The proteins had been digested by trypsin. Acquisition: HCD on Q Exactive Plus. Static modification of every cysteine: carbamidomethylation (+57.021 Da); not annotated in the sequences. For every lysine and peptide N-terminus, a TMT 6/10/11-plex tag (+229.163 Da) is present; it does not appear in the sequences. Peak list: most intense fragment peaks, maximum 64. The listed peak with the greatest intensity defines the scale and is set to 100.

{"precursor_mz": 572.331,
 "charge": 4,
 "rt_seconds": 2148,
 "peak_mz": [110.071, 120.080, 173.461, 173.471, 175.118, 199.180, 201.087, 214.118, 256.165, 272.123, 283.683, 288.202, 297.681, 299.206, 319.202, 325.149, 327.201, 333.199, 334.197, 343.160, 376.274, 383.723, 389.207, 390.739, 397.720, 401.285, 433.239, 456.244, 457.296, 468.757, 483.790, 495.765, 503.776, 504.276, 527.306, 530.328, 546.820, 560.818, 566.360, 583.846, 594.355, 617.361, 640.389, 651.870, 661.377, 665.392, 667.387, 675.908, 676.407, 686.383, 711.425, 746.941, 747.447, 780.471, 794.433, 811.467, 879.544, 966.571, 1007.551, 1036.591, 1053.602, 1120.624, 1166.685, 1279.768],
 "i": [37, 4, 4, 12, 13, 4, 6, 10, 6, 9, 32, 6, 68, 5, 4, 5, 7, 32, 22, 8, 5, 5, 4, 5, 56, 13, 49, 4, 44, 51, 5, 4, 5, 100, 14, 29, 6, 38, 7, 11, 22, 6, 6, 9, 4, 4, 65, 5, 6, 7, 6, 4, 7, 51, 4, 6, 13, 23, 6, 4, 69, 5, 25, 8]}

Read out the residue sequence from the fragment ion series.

The precursor has m/z 572.331 and charge 4+, which gives a neutral mass of 2285.295 Da.

Start at 19.018 (water plus a proton) and follow the y series from the C-terminus:
y1 175.118: +156.100 = R
y2 288.202: +113.084 = L/I
y3 401.285: +113.083 = L/I
y4 530.328: +129.043 = E
y5 667.387: +137.059 = H
y6 780.471: +113.084 = L/I
y7 879.544: +99.073 = V
y8 966.571: +87.027 = S
y9 1053.602: +87.031 = S
y10 1166.685: +113.083 = L/I
y11 1279.768: +113.083 = L/I
MH+ minus the last y ion: 1006.53 = a gap, left open

b series, N-terminal end first, starting from the mass of a proton (1.007):
b2 457.296: +456.289 = possibly A + R, or L/I + N, or Q + V, after taking off the terminal +229.16 (order not shown)
b3 594.355: +137.059 = H
b4 665.392: +71.037 = A
b5 794.433: +129.041 = E
b ion 1007.551: +213.118 = possibly G + R, or N + V (order not shown)
b ion 1120.624: +113.073 = L/I

So far the sequence reads [456.289 Da]HAE[213.118 Da]LLSSVLHELLR, with masses in place of the unread parts. Read L as L or I.

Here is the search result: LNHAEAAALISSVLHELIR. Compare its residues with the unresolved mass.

456.289 = (tmt)-LN (calculated 456.290)
213.118 = AAA (calculated 213.111)
Total: 2285.306 Da calculated, 2285.295 Da from the precursor.

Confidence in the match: very strong
Explained peaks: b8(2+) (504.276) | y9 (1053.602) | b3(2+) (297.681) | y5 (667.387) | b5(2+) (397.720) | y6 (780.471) | b7(2+) (468.757) | b6(2+) (433.239) | b2 (457.296) | b9(2+) (560.818) | imm(H) (110.071) | b4(2+) (333.199) | y4 (530.328) | y10 (1166.685) | y8 (966.571) | y5(2+) (334.197) | b3 (594.355) | y9(2+) (527.306) | y3 (401.285) | y7 (879.544) | y1 (175.118) | y10(2+) (583.846) | int AAA (214.118) | int AEA (272.123) | b11-H2O(2+) (651.870) | y11 (1279.768) | int AEAA (343.160) | y14(2+) 13C (747.447) | int AAAL (327.201) | a3 (566.360) | int AE (201.087) | y12(2+) 13C (676.407) | int AAL (256.165) | b8 (1007.551) | y13(2+) (711.425) | y15(2+) (811.467) | y2 (288.202) | y11(2+) (640.389) | b10(2+) (617.361) | y12(2+) (675.908) | y6(2+) (390.739) | y8(2+) (483.790) | b9 (1120.624) | y14(2+) (746.941) | b8-NH3(2+) (495.765) | b4 (665.392) | b5 (794.433) | b5-NH3(2+) (389.207)